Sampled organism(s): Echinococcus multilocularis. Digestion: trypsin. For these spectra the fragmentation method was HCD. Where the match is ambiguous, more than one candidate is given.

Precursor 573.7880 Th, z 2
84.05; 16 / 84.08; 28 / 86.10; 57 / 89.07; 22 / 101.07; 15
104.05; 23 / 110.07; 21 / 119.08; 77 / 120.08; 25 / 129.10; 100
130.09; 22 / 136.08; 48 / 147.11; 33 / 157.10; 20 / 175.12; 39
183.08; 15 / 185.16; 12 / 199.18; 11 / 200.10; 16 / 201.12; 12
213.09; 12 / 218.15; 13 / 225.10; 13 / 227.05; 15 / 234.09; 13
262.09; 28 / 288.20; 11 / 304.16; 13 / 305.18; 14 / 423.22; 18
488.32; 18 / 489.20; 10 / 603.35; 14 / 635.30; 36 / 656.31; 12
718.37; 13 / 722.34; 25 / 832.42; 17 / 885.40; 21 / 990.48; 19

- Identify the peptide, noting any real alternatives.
  GVGTNDDSLIR (very likely)

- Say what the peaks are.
  86.10 imm L/I | 129.10 a_2 | 157.10 b_2 | 175.12 y_1 | 288.20 y_2 | 488.32 y_4 | 603.35 y_5 | 718.37 y_6 | 832.42 y_7 | 990.48 y_9
Another precursor seems to contribute: TC[+57.0215]YSPDFEK (2+, m/z 573.74): 147.11 y_1 | 262.09 b_2 | 423.22 y_3 | 635.30 y_5 | 722.34 y_6 | 885.40 y_7